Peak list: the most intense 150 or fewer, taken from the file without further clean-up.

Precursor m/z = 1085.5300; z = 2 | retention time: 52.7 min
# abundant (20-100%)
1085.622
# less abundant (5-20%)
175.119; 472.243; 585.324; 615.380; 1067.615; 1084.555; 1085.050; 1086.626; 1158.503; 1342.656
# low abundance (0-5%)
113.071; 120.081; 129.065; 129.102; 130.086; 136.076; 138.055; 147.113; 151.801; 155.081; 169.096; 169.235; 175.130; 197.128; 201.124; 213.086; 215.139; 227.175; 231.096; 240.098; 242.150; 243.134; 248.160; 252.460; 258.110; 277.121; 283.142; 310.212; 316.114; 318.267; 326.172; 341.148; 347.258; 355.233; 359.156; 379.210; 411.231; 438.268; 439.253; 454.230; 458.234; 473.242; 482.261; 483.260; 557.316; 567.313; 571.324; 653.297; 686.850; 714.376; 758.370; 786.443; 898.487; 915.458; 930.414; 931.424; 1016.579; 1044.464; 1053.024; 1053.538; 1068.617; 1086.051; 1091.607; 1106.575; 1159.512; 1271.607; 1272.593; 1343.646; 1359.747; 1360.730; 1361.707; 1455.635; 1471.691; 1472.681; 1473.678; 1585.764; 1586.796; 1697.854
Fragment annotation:
imm(F) 120.08
y_1-H2O 129.10
y_1-NH3 130.09
imm(Y) 136.08
y_1 147.11
b_2-H2O 197.13
internal TE-H2O 213.09
b_2 215.14
internal LI 227.18
internal TE 231.10
internal EQ-H2O 240.10
internal QL 242.15
internal IE 243.13
y_2 248.16
internal EQ 258.11
internal FE 277.12
b_3-H2O 326.17
internal TEQ-H2O 341.15
internal QLI 355.23
internal TEQ 359.16
b_4-H2O 454.23
b_4 472.24
b_4 isotope 473.24
y_4 482.26
y_4 isotope 483.26
b_5-H2O 567.31
b_5 585.32
y_6 758.37
b_8 898.49
y_8 930.41
y_8 isotope 931.42
y_9 1044.46
y_10 1158.50
y_10 isotope 1159.51
y_15 1697.85
Possible identities:
  ITEQLIEAINNGDFEAYTK selected as M+1 | 90%
Elemental formula: C96H149N23O34
Monoisotopic mass: 2168.0637 Da
Cleavages seen: 11 of 18
From protein: Calcium/calmodulin-dependent protein kinase type II subunit gamma (CAMK2G, Q13555)
Protein positions: 433-451
Stretches of unproven order: I1-T2, E3-Q4, I6-A8, G12-D13, F14-E15, A16-Y17

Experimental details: Sample origin: Homo sapiens. The peptides result from digestion with trypsin. Ion dissociation was performed by HCD.